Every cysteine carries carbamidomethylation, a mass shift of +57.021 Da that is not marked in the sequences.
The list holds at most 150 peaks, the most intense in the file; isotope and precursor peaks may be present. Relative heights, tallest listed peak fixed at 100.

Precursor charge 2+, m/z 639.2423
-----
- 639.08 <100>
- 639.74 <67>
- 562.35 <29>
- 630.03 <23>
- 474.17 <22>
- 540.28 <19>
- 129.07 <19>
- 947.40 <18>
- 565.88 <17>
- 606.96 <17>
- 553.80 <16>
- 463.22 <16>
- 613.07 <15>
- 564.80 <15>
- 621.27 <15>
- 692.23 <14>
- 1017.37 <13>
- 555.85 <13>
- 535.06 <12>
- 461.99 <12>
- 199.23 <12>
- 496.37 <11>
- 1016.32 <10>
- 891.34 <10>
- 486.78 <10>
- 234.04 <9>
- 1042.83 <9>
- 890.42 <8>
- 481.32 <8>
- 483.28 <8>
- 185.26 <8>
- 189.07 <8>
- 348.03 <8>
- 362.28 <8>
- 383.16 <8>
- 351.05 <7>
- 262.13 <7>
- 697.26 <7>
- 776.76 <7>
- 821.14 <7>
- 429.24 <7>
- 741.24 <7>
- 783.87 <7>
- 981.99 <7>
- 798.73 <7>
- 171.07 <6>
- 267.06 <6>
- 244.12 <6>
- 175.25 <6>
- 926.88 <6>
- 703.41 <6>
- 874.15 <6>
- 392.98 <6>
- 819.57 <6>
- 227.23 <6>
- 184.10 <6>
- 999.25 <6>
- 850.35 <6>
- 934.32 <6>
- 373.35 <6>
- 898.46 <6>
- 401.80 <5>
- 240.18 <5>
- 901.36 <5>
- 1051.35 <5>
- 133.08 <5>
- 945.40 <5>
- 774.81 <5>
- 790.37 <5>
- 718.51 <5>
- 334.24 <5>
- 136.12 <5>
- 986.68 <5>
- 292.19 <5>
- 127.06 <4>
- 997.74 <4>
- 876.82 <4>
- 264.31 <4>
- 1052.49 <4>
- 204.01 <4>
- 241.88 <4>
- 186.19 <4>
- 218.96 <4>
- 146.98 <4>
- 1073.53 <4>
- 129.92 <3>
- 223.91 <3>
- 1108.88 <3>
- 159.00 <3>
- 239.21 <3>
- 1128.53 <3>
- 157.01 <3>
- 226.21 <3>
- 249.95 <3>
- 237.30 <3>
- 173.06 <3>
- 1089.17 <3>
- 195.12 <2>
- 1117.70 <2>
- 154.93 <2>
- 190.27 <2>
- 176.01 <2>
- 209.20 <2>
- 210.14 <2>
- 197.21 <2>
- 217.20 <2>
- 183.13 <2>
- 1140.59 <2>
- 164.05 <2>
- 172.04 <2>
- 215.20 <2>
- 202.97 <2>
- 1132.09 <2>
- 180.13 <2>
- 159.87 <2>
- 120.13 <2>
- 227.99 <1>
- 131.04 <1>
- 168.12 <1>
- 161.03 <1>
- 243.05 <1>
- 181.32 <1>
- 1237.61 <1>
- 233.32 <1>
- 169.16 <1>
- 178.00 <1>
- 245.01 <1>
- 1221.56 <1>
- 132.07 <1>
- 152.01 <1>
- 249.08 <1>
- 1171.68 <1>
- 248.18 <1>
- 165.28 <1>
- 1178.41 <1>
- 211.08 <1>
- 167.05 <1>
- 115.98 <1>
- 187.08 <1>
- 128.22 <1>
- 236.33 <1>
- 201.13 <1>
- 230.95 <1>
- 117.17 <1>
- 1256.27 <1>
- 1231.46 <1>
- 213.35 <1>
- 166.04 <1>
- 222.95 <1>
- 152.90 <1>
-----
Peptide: CTDCDYTTNK
Estimated probability: 90%
PTMs: only the fixed ones | Formula: C49H76N14O22S2 | Calculated mass: 1276.4700 Da | Precursor mass error: +0.0 ppm | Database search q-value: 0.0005 | Neutral mass: 1276.470 Da
Peak identities:
y1-H2O 129.07
a1 133.08
immonium Y 136.12
y1 146.98
a2 234.04
b2 262.13
y3 362.28
y4 463.22
parent-H2O^2+ 630.03
y6 741.24
y7 901.36
y8 1016.32
b8 1017.37

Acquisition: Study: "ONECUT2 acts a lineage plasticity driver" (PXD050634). This one is from Homo sapiens. Sample details: treatment: Myc-Trap pull-down (bait ONECUT2-myc); extract: Myc-Trap immunoprecipitate, in-gel tryptic digest. Proteins were cut into peptides with trypsin. Mass spectrometer used: Orbitrap Fusion Lumos. Fragment m/z values are accurate only to about 0.5.